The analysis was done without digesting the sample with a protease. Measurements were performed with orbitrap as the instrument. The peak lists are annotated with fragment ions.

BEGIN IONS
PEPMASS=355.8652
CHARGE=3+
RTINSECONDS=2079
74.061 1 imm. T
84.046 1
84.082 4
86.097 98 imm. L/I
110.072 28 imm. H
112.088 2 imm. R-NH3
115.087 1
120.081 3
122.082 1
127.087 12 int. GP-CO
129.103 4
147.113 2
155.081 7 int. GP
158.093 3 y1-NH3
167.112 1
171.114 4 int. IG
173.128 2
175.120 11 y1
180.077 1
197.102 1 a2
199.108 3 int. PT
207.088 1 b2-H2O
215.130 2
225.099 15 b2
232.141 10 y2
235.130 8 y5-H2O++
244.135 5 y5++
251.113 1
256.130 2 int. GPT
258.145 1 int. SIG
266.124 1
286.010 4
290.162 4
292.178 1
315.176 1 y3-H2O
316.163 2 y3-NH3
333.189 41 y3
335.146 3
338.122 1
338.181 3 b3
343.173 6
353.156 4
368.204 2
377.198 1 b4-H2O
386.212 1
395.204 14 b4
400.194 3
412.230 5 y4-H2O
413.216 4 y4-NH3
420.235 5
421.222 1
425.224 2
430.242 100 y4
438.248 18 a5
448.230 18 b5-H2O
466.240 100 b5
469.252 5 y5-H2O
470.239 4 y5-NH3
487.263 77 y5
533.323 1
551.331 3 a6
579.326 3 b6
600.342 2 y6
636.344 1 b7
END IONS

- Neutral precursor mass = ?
  Take the m/z, subtract 1.00728, multiply what remains by 3, and you get 1064.574 Da.

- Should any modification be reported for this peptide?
  Modifications to report: none.

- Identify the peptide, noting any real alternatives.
  HSIGALGPTGR (confidence 99%)

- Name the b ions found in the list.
  b2, b3, b4, b5, b6 and b7.

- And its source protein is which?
  Serine palmitoyltransferase 2 (SPTLC2, O15270), residues 347 to 357.

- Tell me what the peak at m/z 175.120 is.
  The signal at m/z 175.120 is annotated y1: the last residue (R), charge 1+.